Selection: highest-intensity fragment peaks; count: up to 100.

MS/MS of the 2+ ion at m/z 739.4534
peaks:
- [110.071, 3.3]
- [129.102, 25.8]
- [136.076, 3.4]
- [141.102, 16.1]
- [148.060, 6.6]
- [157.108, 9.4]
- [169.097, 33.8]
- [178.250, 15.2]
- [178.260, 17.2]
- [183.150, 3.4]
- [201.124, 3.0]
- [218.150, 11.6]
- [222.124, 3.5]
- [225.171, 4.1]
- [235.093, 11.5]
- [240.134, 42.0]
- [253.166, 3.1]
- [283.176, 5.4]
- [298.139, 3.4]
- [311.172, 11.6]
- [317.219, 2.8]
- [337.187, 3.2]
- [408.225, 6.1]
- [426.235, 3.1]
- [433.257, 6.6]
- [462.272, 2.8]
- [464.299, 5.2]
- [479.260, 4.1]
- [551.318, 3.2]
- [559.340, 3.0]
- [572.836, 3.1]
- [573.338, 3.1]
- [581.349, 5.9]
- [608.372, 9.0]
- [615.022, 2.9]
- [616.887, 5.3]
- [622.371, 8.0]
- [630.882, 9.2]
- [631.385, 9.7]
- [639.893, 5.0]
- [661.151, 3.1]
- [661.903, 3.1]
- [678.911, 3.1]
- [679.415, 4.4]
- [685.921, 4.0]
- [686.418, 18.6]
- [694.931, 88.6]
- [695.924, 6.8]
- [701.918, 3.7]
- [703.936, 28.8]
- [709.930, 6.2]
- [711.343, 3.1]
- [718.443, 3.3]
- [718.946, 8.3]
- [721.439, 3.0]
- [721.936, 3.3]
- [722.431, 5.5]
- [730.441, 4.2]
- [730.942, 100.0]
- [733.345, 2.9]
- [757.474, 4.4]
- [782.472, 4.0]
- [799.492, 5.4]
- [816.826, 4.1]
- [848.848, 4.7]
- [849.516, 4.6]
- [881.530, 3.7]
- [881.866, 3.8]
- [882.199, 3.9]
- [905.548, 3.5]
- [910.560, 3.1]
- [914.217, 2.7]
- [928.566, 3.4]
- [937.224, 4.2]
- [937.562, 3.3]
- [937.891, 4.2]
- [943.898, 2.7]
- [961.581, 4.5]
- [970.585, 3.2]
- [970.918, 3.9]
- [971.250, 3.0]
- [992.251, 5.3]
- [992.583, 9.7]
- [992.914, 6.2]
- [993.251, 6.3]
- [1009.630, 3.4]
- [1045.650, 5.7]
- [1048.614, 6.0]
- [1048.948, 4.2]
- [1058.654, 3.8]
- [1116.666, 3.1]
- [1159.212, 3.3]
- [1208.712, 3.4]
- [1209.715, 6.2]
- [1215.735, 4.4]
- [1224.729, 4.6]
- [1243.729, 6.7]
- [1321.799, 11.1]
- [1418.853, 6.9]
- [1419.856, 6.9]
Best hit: RLYPLRKYAVKA, 99%
Mods: none
Error: -0.4 ppm
Cleavages seen: 8 of 11
Protein match: Large ribosomal subunit protein uL29 (RPL35, P42766)
Protein's organism: Homo sapiens
Precursor neutral mass: 1476.892 Da
Annotated peaks:
* 136.08 = Y immonium
* 201.12 = y2-17
* 218.15 = y2
* 253.17 = b2-17
* 317.22 = y3
* 433.26 = b3
* 462.27 = internal KYAV
* 464.30 = b7(2+)
* 551.32 = y5
* 572.84 = b9-17(2+)
* 573.34 = b9-17(2+) M+1
* 581.35 = b9(2+)
* 622.37 = b10-17(2+)
* 630.88 = b10(2+)
* 631.39 = b10(2+) M+1
* 679.42 = y6
* 685.92 = b11-18(2+)
* 686.42 = b11-17(2+)
* 694.93 = b11(2+)
* 730.94 = p-17(2+)
* 782.47 = b6-17
* 799.49 = b6
* 910.56 = b7-17
* 1045.65 = y9
* 1208.71 = y10
* 1243.73 = b10-17
* 1321.80 = y11

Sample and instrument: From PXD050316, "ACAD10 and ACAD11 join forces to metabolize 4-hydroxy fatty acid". The sample comes from Homo sapiens. Conditions of this sample: material: cell lysate affinity pull-down; extract: anti-HA pull-down. The proteins underwent Glu-C digestion. Spectra were acquired by HCD fragmentation; the instrument was Orbitrap Fusion Lumos.